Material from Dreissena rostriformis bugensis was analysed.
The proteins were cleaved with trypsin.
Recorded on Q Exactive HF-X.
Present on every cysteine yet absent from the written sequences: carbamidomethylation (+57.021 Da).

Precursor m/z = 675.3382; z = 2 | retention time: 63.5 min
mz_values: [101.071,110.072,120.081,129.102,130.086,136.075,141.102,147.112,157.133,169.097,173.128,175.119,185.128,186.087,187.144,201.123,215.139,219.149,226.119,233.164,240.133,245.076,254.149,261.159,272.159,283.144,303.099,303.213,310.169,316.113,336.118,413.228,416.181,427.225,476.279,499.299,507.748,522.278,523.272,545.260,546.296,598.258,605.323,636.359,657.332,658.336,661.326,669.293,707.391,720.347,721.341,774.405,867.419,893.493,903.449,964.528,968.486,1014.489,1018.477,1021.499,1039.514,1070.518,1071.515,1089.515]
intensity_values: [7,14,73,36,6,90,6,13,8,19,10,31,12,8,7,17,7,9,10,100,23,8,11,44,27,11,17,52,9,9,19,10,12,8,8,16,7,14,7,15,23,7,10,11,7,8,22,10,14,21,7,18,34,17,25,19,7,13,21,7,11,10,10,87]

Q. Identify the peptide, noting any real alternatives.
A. FIADELDQDKR (0.99)

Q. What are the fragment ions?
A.
101.071,imm Q
120.081,imm F
157.133,int IA-28
175.119,y1
185.128,int IA
233.164,a2
245.076,int DE
261.159,b2
303.213,y2
316.113,int ADE
545.260,y9(2+)
546.296,y4
661.326,y5
774.405,y6
903.449,y7
1018.477,y8
1089.515,y9

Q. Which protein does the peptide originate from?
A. Bcl-2 Bcl-2 homology region 1-3 domain-containing protein (DPMN_011455, A0A9D4N3Z9, Dreissena polymorpha), residues 75 to 85.